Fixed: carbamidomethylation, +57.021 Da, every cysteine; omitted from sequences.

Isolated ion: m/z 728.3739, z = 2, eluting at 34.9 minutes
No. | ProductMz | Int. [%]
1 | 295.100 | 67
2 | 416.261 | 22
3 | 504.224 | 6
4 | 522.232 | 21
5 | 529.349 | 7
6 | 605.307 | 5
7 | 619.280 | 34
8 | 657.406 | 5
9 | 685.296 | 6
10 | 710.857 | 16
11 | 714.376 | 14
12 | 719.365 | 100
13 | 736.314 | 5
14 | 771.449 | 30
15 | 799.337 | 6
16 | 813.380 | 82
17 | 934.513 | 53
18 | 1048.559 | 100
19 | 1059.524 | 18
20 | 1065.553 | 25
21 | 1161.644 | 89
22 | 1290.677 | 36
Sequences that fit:
- [+27.9949]-HELNYNQIALGR | good, 90%
Theoretical neutral mass: 1454.7266 Da
Precursor error: +4.5 ppm
Explained intensity: 73%
Cleavages seen: 8 of 11
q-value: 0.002
Source protein: NAD(P)H-quinone oxidoreductase subunit I, chloroplastic (ndhI, P56755)
Protein positions: 133-144
Stretches of unproven order: A9-R12
Peak identities:
mz,ion
416.261,y4
529.349,y5
657.406,y6
771.449,y7
934.513,y8
1048.559,y9
1161.644,y10
1290.677,y11
295.100,b2
522.232,b4
685.296,b5
799.337,b6
504.224,b4-H2O
719.365,parent-H2O^2

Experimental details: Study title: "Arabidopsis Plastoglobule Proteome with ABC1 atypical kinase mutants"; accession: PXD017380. The origin of the sample is Arabidopsis thaliana. The sample: strain: Col-0; time: 2.5 weeks growth; medium: soil, 16 hour photoperiod. Proteolysis was carried out with trypsin. The instrument in this experiment was Q Exactive.